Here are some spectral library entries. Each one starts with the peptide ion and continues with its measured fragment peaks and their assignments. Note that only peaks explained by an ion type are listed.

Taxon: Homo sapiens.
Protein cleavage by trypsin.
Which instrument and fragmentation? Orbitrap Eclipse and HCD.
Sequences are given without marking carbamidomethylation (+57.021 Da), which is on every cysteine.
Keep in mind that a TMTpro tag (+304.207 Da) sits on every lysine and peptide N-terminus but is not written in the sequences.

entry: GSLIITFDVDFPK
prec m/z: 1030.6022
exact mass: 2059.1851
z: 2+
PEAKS
120.081|14 (imm. F)
201.123|4 (SL internal)
215.103|4 (DV internal)
221.128|7 (TF-CO internal)
249.123|3 (TF internal)
263.102|5 (FD internal)
305.214|23 (tag ion)
362.236|20 (b1)
364.150|9 (TFD internal)
421.273|11 (a2)
431.257|6 (b2-H2O)
449.268|62 (b2)
451.320|28 (y1)
477.197|3 (FDVD internal)
477.235|3 (ITFD internal)
534.357|41 (a3)
544.342|8 (b3-H2O)
548.373|95 (y2)
562.352|100 (b3)
647.441|24 (a4)
675.436|82 (b4)
695.441|34 (y3)
760.527|5 (a5)
788.520|37 (b5)
810.466|6 (y4)
871.558|9 (b6-H2O)
872.562|9 (b6-H2O+i)
889.567|13 (b6)
909.536|4 (y5)
1151.662|12 (b8)
1365.757|8 (b10)
1366.761|8 (b10+i)
Estimated confidence: confident